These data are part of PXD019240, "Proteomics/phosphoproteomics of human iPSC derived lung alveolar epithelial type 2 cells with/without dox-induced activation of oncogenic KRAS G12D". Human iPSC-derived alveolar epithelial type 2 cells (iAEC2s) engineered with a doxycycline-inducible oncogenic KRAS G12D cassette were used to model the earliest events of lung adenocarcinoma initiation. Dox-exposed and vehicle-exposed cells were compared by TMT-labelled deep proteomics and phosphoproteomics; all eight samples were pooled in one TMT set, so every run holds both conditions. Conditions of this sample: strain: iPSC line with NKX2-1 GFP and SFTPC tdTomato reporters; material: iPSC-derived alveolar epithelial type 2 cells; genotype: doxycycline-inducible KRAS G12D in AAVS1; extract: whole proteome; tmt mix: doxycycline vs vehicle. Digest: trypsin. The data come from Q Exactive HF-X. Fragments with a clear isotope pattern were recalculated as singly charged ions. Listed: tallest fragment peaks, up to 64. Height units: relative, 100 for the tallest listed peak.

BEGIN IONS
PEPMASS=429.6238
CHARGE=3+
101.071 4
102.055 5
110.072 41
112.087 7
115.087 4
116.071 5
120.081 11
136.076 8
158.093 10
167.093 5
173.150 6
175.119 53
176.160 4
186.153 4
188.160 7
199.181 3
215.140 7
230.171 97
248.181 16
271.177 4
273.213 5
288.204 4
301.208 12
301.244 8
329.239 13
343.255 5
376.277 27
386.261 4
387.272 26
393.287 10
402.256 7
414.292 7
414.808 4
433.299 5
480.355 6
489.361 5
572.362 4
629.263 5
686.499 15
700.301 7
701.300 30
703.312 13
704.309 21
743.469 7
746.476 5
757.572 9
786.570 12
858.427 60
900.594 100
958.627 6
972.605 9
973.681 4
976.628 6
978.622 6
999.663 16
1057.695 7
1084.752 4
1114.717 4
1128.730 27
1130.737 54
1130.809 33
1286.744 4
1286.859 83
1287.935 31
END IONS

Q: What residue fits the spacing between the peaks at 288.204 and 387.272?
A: The two peaks differ by 99.068; this matches valine (V), residue mass 99.068.

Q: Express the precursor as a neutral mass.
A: 1285.850 Da [(m/z − 1.00728) × 3].

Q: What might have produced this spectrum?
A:
#1 (tmt)-VK(tmt)VDVLR (99%)

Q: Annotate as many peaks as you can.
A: 175.119 y1, 288.204 y2, 387.272 y3, 958.627 y6, 329.239 b1, 686.499 b2, 393.287 b3²⁺, 900.594 b4, 999.663 b5, 158.093 y1-NH3, 271.177 y2-NH3, 301.244 a1, 757.572 a3, 1286.859 precursor, 572.362 int. K(tmt)VD, 112.087 immonium R-NH3, 230.171 whole tag

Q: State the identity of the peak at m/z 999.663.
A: The m/z 999.663 peak is b5, meaning the first 5 residues (VKVDV), charge 1+.